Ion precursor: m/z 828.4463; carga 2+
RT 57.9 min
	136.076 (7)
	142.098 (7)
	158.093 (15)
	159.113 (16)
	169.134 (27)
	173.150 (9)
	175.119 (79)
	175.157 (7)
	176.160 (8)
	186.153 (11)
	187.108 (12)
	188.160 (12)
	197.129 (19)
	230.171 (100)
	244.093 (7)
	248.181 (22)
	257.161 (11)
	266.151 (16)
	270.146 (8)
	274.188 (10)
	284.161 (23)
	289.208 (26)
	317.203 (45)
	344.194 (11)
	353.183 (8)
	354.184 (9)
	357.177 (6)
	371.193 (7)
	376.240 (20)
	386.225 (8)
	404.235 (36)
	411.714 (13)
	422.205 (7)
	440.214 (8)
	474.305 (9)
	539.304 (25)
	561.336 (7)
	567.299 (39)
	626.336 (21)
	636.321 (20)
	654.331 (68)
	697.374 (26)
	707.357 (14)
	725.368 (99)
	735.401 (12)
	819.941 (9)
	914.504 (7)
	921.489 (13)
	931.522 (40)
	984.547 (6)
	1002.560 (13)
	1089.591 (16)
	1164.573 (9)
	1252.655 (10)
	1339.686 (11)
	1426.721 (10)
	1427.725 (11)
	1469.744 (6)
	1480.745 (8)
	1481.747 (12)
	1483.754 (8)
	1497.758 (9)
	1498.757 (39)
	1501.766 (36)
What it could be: {"(tmt)-SSYSAPVSSSLSVR": "secure"}
Mods: a TMT 6/10/11-plex tag on the N-terminus | Chemical formula: C68[13C]4H119N18[15N]O25 | Error: +3.1 ppm | From protein: Neurofilament light polypeptide (Nefl, P08551) | Residues: 41-54 | Taxon: Mus musculus | Observed mass: 1654.878 Da | Peptide ends: one end was not made by the enzyme
Peak identities:
m/z 175.12: y1
m/z 274.19: y2
m/z 474.31: y4
m/z 561.34: y5
m/z 735.40: y7
m/z 931.52: y9
m/z 1002.56: y10
m/z 1089.59: y11
m/z 1252.66: y12
m/z 1339.69: y13
m/z 317.20: b1
m/z 404.24: b2
m/z 567.30: b3
m/z 654.33: b4
m/z 725.37: b5
m/z 921.49: b7
m/z 158.09: y1-NH3
m/z 257.16: y2-NH3
m/z 344.19: y3-NH3
m/z 914.50: y9-NH3
m/z 984.55: y10-H2O
m/z 386.23: b2-H2O
m/z 636.32: b4-H2O
m/z 707.36: b5-H2O
m/z 1164.57: b10-H2O
m/z 289.21: a1
m/z 376.24: a2
m/z 539.30: a3
m/z 626.34: a4
m/z 697.37: a5
m/z 159.11: internal VS-CO
m/z 169.13: internal PV-CO
m/z 187.11: internal VS
m/z 197.13: internal PV
m/z 266.15: internal PVS-H2O
m/z 284.16: internal PVS
m/z 371.19: internal PVSS
m/z 136.08: Y immonium
m/z 230.17: cleaved tag

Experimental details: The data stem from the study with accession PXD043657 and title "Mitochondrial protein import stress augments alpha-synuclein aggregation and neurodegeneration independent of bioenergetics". This sample is of Mus musculus origin. Sample details: material: spinal cord, Triton X-100 insoluble fraction; extract: 0.5% Triton X-100 insoluble fraction. Enzymatic digestion was performed using trypsin. Spectra from Orbitrap Fusion Lumos.